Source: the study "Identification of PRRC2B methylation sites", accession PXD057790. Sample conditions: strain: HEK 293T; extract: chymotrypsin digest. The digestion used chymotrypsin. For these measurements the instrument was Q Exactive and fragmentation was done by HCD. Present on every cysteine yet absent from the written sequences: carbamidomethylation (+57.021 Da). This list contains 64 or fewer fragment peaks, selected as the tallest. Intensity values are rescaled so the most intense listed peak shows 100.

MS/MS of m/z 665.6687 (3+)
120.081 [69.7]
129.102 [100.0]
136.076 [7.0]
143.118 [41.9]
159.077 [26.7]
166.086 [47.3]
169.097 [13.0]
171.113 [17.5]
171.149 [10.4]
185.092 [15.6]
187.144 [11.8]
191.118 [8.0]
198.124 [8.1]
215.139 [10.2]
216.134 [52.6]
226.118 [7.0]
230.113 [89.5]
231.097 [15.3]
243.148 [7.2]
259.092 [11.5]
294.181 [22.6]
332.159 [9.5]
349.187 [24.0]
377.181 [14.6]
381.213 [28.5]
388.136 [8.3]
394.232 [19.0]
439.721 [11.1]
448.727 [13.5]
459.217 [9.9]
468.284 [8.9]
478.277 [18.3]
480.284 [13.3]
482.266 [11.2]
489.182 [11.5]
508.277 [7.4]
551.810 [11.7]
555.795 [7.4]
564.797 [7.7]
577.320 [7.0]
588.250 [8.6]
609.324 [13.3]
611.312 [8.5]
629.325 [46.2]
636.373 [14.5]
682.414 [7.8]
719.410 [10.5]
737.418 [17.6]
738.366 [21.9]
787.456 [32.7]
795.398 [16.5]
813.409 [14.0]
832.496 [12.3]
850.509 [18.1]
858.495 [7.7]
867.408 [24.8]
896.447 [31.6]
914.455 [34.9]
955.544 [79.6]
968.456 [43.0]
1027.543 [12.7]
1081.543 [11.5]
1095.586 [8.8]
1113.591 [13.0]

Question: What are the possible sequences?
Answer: {"GINKTDPSTLTEEEVSKF": "secure, 99%"}

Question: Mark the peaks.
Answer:
Imm-F 120.081
a2 143.118
y1 166.086
b2 171.113
int PS 185.092
int TL-CO 187.144
b4-H2O 2+ 198.124
int TL 215.139
int SK 216.134
int TE 231.097
int EE 259.092
y2 294.181
y3 381.213
int EEE 388.136
b9-H2O 2+ 448.727
int NKTD 459.217
y4 480.284
int TEEE 489.182
b11-H2O 2+ 555.795
b11 2+ 564.797
y5 609.324
b6-H2O 611.312
b6 629.325
y6 738.366
b8-H2O 795.398
b8 813.409
y7 867.408
b9-H2O 896.447
b9 914.455
y8 968.456
b10 1027.543
y9 1081.543